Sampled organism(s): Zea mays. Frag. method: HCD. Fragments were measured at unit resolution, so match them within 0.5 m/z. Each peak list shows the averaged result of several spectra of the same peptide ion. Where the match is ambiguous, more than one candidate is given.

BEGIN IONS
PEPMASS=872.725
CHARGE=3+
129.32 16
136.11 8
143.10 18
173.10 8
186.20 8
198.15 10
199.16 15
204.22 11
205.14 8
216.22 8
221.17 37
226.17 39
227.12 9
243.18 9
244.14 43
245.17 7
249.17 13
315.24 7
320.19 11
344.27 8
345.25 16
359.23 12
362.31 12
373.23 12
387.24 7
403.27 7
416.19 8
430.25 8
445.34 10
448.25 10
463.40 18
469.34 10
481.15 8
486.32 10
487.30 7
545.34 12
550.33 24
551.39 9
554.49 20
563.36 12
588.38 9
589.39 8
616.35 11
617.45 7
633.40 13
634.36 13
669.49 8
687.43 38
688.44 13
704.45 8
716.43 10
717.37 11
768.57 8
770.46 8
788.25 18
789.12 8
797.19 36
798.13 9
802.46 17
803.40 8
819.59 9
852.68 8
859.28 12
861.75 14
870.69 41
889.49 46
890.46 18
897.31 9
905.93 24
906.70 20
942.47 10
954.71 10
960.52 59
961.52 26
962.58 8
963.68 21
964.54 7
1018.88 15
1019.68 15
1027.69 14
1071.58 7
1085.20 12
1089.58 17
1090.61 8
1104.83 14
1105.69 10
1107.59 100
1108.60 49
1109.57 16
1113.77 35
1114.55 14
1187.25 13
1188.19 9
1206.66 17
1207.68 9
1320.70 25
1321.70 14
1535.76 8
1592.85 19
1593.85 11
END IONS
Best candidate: AATFGDQDAFGSQNVFASDHSTGTGK (confidence 0.99)
Molecular formula: C111H162N32O42 | Bonds covered: 21 of 25
Peak identities:
b2 143.10
y2-H2O 186.20
y2 204.22
a3 216.22
b3-H2O 226.17
b3 244.14
y4-NH3 345.25
y4 362.31
b4-H2O 373.23
b5-H2O 430.25
y5-H2O or y9^2 445.34
b5 448.25
y5 463.40
b6-H2O 545.34
y6 550.33
y6 isotope 551.39
y11^2 554.49
b6 563.36
y7 687.43
y7 isotope 688.44
y15^2 768.57
y16^2 797.19
y8 802.46
y8 isotope 803.40
y17^2 870.69
y9 889.49
y9 isotope 890.46
y18^2 905.93
y10-H2O 942.47
y19-H2O^2 954.71
y10 960.52
y10 isotope 961.52
y19^2 963.68
y20^2 1027.69
y21^2 1085.20
y11-H2O 1089.58
y11 1107.59
y11 isotope 1108.60
y22^2 1113.77
y23^2 1187.25
y12 1206.66
y12 isotope 1207.68
y13 1320.70
y13 isotope 1321.70
y15 1535.76
y16 1592.85
y16 isotope 1593.85